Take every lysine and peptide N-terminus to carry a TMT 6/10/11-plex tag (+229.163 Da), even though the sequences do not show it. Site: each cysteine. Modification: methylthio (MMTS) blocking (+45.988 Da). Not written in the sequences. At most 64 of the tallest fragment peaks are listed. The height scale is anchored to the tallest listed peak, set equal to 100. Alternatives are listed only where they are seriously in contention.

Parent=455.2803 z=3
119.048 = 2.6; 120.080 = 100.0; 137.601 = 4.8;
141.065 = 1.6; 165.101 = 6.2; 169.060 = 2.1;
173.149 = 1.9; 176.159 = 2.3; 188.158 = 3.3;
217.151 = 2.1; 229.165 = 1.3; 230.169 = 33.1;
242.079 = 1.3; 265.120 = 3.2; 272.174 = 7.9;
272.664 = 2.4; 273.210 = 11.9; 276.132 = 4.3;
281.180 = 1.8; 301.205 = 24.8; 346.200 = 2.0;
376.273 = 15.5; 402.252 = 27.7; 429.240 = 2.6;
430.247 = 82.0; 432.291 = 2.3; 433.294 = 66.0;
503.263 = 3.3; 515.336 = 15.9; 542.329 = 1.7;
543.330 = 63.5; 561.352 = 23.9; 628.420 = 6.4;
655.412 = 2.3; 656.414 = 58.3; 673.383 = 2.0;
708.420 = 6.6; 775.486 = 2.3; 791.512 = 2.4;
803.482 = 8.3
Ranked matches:
* AELLFQGK (prob. 0.99)
Mods: only the fixed ones; Molecular formula: C58[13C]8H108N12[15N]2O16; Theoretical neutral mass: 1362.8277 Da; Error: -6.3 ppm; Matched intensity: 91%; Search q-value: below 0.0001; Observed mass: 1362.819 Da
Interpreted peaks:
m/z 376.273: y1
m/z 433.294: y2
m/z 217.151: y2(2+)
m/z 561.352: y3
m/z 281.180: y3(2+)
m/z 708.420: y4
m/z 301.205: b1
m/z 430.247: b2
m/z 543.330: b3
m/z 656.414: b4
m/z 803.482: b5
m/z 272.664: y3-NH3(2+)
m/z 346.200: y4-NH3(2+)
m/z 273.210: a1
m/z 402.252: a2
m/z 515.336: a3
m/z 628.420: a4
m/z 775.486: a5
m/z 276.132: internal-FQ
m/z 120.080: F immonium
m/z 230.169: cleaved tag

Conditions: Organisms in this study: Mus musculus and Rattus norvegicus. Peptides were generated by digestion with trypsin. Measured on Q Exactive HF.